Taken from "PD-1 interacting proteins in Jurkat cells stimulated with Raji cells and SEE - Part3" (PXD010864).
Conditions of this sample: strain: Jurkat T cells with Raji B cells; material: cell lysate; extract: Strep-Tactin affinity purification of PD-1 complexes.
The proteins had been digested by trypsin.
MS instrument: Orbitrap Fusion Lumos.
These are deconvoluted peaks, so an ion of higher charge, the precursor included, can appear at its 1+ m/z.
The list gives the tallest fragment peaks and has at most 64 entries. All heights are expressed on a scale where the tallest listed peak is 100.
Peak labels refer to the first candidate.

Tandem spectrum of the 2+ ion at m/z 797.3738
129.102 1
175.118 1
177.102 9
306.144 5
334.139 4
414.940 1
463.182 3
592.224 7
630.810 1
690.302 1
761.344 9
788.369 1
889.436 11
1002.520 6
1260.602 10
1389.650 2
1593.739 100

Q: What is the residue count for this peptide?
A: It contains 12 residues.

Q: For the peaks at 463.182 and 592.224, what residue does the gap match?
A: Subtraction gives 129.042, which matches the residue mass of glutamate (E) (129.043).

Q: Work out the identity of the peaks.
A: y1 175.118 | y5 690.302 | y6 761.344 | y7 889.436 | y8 1002.520 | y10 1260.602 | y10(2+) 630.810 | y11 1389.650 | b2 334.139 | b3 463.182 | b4 592.224 | a1 177.102 | a2 306.144 | precursor-H2O(2+) 788.369 | precursor 1593.739

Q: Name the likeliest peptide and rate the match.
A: [Carbamidomethyl]-FEEEIKAEQEER
Match confidence: fairly high, 85%

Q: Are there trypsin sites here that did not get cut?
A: Cleavage was missed after K6, for a total of 1.

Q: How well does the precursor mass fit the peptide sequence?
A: The theoretical value, m/z 797.3732, yields a relative error of +0.8 ppm.

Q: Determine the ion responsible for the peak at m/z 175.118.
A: m/z 175.118: y1, the last residue (R), charge 1+.